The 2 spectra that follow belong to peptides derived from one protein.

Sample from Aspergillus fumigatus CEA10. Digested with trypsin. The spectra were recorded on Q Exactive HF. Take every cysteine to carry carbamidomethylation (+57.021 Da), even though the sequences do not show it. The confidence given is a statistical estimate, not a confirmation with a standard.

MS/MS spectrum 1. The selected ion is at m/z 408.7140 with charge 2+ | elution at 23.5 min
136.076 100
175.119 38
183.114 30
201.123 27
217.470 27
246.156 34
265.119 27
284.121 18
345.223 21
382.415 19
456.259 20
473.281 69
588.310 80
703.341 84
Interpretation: LDDQVAR - 0.99
Marked peaks: 175.119 (y1); 246.156 (y2); 345.223 (y3); 473.281 (y4); 588.310 (y5); 703.341 (y6); 456.259 (y4-NH3); 201.123 (a2)

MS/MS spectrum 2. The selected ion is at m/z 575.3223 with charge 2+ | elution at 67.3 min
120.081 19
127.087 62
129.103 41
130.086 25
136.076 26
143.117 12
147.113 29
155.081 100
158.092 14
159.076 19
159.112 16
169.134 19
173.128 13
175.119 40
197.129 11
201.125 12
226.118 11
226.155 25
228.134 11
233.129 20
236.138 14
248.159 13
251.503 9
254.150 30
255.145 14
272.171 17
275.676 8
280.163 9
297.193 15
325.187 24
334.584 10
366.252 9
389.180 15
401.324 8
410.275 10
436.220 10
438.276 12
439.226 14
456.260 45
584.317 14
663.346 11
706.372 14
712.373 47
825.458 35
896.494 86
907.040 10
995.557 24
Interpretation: GPVALQQPSPR - 0.99
Marked peaks: 175.119 (y1); 272.171 (y2); 456.260 (y4); 584.317 (y5); 712.373 (y6); 825.458 (y7); 896.494 (y8); 995.557 (y9); 155.081 (b2); 254.150 (b3); 325.187 (b4); 438.276 (b5); 158.092 (y1-NH3); 255.145 (y2-NH3); 439.226 (y4-NH3); 236.138 (b3-H2O); 127.087 (a2); 226.155 (a3); 297.193 (a4); 410.275 (a5); 169.134 (internal PV-CO); 197.129 (internal PV); 226.118 (internal QP)

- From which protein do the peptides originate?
  Transcriptional corepressor Cyc8 (KXV57_005783, A0A229X907).

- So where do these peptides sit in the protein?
  GPVALQQPSPR (506-516), LDDQVAR (709-715).

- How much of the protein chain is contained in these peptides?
  18 of the 867 residues, or 2%.